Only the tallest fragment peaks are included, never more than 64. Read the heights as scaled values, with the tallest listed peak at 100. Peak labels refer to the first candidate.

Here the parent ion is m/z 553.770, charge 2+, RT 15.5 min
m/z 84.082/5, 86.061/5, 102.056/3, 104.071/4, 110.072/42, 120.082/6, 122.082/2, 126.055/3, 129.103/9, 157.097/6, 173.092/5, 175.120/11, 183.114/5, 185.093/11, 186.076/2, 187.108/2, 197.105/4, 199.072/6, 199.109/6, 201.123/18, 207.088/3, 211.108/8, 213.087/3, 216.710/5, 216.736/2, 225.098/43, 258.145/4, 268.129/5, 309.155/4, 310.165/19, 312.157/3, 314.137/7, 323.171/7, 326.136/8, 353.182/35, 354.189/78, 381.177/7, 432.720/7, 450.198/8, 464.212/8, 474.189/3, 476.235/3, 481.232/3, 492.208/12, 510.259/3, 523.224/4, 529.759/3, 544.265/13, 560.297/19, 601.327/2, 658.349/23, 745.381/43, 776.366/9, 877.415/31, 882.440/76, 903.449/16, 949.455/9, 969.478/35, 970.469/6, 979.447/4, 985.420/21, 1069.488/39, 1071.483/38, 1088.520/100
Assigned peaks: 175.120 y1 +R, 601.327 y5, 658.349 y6 +G, 745.381 y7 +S, 882.440 y8 +H, 969.478 y9 +S, 225.098 b2 +HS, 432.720 y8-H2O++, 476.235 y9-H2O++, 207.088 b2-H2O, 197.105 a2, 102.056 immonium E, 110.072 immonium H
Leading candidate: HSHSGPEISR (confidence 99%)
Modifications: none; Monoisotopic mass: 1105.5265 Da; Cleavages seen: 6 of 9; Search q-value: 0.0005; Protein's organism: Homo sapiens; Residues whose order the peaks leave open: P6-S9

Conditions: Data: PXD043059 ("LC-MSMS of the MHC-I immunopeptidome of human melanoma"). The sample comes from Homo sapiens. Sample details: extract: MHC class I immunoprecipitated peptides. Digestion enzyme: none used. Data acquired on orbitrap.